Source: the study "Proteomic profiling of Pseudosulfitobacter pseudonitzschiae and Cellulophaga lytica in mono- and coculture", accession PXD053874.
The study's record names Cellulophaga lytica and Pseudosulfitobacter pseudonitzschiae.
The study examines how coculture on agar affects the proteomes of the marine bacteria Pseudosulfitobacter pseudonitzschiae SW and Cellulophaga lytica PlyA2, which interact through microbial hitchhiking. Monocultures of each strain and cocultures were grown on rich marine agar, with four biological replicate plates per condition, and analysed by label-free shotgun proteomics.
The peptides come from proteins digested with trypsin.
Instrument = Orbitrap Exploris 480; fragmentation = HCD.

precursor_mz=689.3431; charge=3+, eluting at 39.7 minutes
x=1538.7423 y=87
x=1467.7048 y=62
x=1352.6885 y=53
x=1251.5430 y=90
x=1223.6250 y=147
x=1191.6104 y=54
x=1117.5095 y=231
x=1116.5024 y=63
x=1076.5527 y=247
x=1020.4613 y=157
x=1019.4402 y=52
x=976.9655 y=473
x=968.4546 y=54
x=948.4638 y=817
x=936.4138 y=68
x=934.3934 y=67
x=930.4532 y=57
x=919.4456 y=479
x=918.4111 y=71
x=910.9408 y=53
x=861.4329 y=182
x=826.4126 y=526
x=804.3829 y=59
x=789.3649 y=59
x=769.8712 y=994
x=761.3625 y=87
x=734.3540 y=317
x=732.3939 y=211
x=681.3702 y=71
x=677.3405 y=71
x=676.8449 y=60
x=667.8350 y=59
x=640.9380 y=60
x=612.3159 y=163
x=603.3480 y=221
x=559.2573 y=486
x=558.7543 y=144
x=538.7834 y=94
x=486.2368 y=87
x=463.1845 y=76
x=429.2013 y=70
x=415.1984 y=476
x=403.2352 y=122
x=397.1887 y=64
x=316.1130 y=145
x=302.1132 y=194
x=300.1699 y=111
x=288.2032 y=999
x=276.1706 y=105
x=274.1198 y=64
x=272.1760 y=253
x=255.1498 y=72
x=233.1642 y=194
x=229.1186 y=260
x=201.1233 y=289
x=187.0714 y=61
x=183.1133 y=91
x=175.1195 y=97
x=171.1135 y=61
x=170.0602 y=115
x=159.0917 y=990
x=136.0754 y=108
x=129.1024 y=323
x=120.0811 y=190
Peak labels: {"120.08": "imm. F", "159.09": "imm. W", "175.12": "y1", "187.07": "int(AD)", "201.12": "a2", "229.12": "b2", "272.18": "int(WL-CO)", "274.12": "int(DW-CO)", "276.17": "int(FK)", "288.20": "y2", "300.17": "int(WL)", "302.11": "int(DW)", "316.11": "int(ADE)", "397.19": "b3-H2O", "403.24": "y3", "415.20": "b3", "429.20": "int(LADE)", "463.18": "int(ADEF)", "486.24": "int(DWLA)", "538.78": "y9 2+", "603.35": "y5", "612.32": "y10 2+", "667.84": "y11-H2O 2+", "676.84": "y11 2+", "677.34": "y11 2+ iso1", "732.39": "y6", "734.35": "y12 2+", "761.36": "y13-NH3 2+", "769.87": "y13 2+", "826.41": "y14 2+", "861.43": "y7", "910.94": "y15-NH3 2+", "919.45": "y15 2+", "930.45": "y8-H2O", "948.46": "y8", "968.45": "y16-NH3 2+", "976.97": "y16 2+", "1076.55": "y9", "1223.63": "y10", "1467.70": "y12", "1538.74": "y13"}
Shortlist:
1) IDWLADEFKSEESIDLR, 0.99
Error: +3.4 ppm; Explained intensity: 79%; Cleavages seen: 15 of 16; Source protein: Chaperone protein DnaK (dnaK, F0RAD4); Protein's organism: Cellulophaga lytica; Stretches of unproven order: S13-I14